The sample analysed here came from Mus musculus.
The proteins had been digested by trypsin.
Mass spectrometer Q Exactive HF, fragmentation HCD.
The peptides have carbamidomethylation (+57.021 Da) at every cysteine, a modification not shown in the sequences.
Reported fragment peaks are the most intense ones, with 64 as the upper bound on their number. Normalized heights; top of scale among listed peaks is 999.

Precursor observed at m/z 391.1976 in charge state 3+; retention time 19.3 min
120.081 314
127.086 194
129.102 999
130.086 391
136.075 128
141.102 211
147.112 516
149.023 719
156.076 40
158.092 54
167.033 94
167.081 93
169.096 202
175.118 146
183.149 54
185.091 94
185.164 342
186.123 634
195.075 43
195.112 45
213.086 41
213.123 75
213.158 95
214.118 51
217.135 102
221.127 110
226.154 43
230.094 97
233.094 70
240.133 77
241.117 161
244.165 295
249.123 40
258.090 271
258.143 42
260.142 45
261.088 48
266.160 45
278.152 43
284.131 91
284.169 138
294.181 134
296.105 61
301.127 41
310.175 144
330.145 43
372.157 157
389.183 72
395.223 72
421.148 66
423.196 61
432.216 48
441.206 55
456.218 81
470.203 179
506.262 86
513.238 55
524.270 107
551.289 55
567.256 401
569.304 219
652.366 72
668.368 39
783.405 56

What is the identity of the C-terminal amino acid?
The residue is lysine (K).

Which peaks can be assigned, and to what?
{"120.081": "imm F", "129.102": "y1-18", "130.086": "y1-17", "147.112": "y1", "240.133": "b2-18", "241.117": "b2-17", "258.143": "b2", "294.181": "y2", "372.157": "b3-17", "389.183": "b3", "395.223": "y3", "506.262": "y4-18", "513.238": "b8^2+", "524.270": "y4", "652.366": "y5", "783.405": "y6"}

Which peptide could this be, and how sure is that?
KEMMKETFK
Reliability: secure
Close rivals: none in contention

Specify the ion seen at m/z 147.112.
The ion y1 accounts for m/z 147.112: the last residue (K), charge 1+.

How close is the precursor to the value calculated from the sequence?
The computed m/z is 391.1998; the error is therefore -5.7 ppm.